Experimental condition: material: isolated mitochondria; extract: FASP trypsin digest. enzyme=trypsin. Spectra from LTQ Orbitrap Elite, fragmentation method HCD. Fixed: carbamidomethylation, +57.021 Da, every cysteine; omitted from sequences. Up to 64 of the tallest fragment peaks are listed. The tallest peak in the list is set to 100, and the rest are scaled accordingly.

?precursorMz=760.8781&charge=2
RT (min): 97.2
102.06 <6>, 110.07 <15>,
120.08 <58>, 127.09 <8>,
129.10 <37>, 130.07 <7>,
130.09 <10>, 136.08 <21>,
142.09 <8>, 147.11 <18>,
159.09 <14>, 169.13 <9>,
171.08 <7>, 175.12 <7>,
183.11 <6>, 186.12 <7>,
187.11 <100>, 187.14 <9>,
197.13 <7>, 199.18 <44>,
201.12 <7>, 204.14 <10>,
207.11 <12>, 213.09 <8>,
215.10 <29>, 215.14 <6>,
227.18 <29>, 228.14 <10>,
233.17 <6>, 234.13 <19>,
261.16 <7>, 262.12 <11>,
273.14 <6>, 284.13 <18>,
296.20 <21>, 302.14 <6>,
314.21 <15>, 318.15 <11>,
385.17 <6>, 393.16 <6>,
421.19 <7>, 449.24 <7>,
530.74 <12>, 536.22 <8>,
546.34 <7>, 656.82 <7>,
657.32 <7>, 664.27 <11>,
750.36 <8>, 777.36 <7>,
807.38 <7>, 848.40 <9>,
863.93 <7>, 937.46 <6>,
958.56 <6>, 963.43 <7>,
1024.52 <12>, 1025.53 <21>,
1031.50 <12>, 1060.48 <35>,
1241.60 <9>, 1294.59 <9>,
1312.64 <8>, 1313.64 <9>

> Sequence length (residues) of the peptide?
Residues: 13.

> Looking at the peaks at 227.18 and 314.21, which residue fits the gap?
The two peaks differ by 87.03; this matches serine (S), residue mass 87.03.

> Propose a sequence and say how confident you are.
LLSFPDAIQDCNK
How sure: 0.99

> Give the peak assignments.
* 120.08 = Imm-F
* 129.10 = y1-H2O
* 130.09 = y1-NH3
* 147.11 = y1
* 199.18 = a2
* 227.18 = b2
* 261.16 = y2
* 284.13 = int PDA
* 296.20 = b3-H2O
* 314.21 = b3
* 421.19 = y3
* 530.74 = y9(2+)
* 536.22 = y4
* 664.27 = y5
* 777.36 = y6
* 848.40 = y7
* 963.43 = y8
* 1060.48 = y9
* 1294.59 = y11

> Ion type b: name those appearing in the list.
b2 and b3.

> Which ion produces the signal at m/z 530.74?
It is y9(2+) at m/z 530.74: the last 9 residues (PDAIQDCNK), charge 2+.